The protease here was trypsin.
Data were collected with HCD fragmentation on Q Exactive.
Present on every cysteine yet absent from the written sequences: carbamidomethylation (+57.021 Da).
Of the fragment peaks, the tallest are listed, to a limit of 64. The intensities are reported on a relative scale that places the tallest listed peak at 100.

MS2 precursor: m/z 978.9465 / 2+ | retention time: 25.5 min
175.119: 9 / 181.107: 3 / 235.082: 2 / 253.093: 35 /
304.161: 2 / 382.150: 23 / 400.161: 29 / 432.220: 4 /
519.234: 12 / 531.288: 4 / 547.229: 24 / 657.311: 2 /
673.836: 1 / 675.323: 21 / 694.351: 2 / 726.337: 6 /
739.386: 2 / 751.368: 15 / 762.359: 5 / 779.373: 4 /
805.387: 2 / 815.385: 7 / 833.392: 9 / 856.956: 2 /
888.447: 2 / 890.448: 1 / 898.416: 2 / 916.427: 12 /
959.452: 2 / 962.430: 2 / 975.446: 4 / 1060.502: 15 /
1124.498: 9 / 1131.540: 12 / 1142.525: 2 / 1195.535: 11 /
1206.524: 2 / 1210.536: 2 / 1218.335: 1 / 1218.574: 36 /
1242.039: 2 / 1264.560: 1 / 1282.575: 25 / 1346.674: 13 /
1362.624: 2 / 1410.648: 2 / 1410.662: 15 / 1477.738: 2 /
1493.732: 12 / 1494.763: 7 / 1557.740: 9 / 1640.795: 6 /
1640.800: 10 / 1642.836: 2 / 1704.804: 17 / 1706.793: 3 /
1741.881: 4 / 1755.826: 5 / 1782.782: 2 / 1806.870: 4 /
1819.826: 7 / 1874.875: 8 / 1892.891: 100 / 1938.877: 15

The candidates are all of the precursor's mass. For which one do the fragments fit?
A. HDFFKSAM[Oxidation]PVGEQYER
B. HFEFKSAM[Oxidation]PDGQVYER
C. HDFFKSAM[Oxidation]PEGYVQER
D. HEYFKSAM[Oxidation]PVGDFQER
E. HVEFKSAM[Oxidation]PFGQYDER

HDFFKSAM[Oxidation]PEGYVQER, option C. Matched b and y ions: 18 for A, 7 for B, 22 for C, 5 for D and 4 for E.

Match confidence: 99%
Fragment assignments: 175.12 y1, 304.16 y2, 432.22 y3, 531.29 y4, 694.35 y5, 751.37 y6, 1124.50 y9, 1195.54 y10, 1282.58 y11, 1410.66 y12, 1557.74 y13, 779.37 y13^2, 1704.80 y14, 1819.83 y15, 253.09 b2, 400.16 b3, 547.23 b4, 675.32 b5, 762.36 b6, 833.39 b7, 1206.52 b10, 1782.78 b15, 959.45 y8-H2O, 1060.50 y9-CH4SO, 1131.54 y10-CH4SO, 1218.57 y11-CH4SO, 1264.56 y11-H2O, 1346.67 y12-CH4SO, 1493.73 y13-CH4SO, 1640.80 y14-CH4SO, 1755.83 y15-CH4SO, 235.08 b2-H2O, 382.15 b3-H2O, 657.31 b5-H2O, 815.39 b7-H2O, 916.43 b8-CH4SO, 962.43 b8-H2O, 1142.53 b10-CH4SO, 519.23 a4